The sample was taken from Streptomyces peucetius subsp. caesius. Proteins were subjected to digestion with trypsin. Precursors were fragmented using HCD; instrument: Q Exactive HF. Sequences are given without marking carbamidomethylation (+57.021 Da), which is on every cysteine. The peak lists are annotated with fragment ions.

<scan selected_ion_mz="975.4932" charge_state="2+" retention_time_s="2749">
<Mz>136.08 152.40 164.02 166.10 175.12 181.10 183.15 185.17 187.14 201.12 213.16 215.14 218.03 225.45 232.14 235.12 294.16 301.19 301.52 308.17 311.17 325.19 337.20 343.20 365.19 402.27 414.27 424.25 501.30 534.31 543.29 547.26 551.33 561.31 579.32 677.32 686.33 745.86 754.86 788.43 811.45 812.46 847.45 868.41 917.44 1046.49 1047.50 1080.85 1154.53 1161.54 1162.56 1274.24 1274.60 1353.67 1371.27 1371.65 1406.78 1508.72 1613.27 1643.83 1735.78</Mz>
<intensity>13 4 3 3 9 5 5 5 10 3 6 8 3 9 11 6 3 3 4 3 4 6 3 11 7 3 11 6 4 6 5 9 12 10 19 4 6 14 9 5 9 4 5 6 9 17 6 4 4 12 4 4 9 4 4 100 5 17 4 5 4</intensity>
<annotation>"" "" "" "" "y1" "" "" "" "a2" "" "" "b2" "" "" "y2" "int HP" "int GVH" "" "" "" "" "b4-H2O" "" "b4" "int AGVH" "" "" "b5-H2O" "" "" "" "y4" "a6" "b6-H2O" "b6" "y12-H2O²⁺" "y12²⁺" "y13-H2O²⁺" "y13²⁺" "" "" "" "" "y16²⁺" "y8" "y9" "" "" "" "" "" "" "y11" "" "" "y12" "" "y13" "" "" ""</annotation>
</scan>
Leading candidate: TIAGVHPIDEGAIEWEGR - 99%
Mods: none; Molecular formula: C86H132N24O28; Error: +3.9 ppm; Cleavages seen: 10 of 17; From protein: ATP-binding cassette domain-containing protein (OGH68_29065, A0ABY6IG06); Species: Streptomyces peucetius; Order not fixed by the main ion series: T1-I2, A3-G4, I8-D9, G11-E14, W15-E16